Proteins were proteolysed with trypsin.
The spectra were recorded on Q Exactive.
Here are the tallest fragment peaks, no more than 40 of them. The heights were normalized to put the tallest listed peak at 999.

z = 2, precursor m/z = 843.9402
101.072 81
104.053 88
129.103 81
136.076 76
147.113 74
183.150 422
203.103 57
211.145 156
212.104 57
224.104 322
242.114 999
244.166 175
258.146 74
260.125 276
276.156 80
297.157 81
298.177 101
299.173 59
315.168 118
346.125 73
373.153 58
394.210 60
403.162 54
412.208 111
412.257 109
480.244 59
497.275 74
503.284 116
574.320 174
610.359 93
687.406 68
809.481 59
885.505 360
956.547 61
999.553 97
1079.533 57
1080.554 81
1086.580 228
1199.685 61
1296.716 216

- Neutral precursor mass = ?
  It comes to 1685.866 Da, via (m/z − 1.00728) × 2.

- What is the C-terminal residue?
  K (lysine).

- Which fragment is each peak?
  y1 (147.113), y2 (276.156), y4 (503.284), y5 (574.320), y6 (687.406), y8 (885.505), y9 (999.553), y10 (1086.580), y12 (1296.716), b3 (260.125), y1-H2O (129.103), y2-H2O (258.146), b3-H2O (242.114), b4-H2O (373.153), internal PI-CO (183.150), internal PI (211.145), internal NP (212.104), internal ISN-H2O (297.157), internal PIS (298.177), internal LAN (299.173), internal ISN (315.168), internal LANI (412.257), internal PTLAN (497.275), internal PTLANI (610.359), M immonium (104.053)

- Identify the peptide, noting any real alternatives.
  1. ASTMPISNPTLANIEK - 0.99